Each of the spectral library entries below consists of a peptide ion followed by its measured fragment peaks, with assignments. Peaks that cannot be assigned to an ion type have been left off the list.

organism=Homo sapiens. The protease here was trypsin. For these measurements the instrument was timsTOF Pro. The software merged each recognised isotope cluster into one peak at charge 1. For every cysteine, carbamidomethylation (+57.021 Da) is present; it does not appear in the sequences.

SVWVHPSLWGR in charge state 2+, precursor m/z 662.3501
334.186 2 int(VHP)
373.185 11 b3
472.252 12 b4
476.257 3 y8++
531.300 3 y4
581.318 13 a5
609.312 13 b5
618.338 8 y5
698.354 2 y6-NH3
715.389 100 y6
852.447 52 y7
951.518 8 y8
952.520 9 y8 iso1
1120.571 6 y9-NH3
1137.596 25 y9
1323.700 34 precursor
Match confidence: 0.99

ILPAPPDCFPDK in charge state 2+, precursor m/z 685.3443
211.144 2 int(LP)
359.188 1 y3
430.688 1 y7-H2O++
506.257 1 y4
523.727 2 y9++
617.238 1 int(PPDCF)
666.295 3 y5
676.838 2 precursor-NH3++
861.352 1 y7-NH3
878.371 12 y7
975.426 100 y8
1046.467 4 y9
1143.515 55 y10
Match confidence: 0.99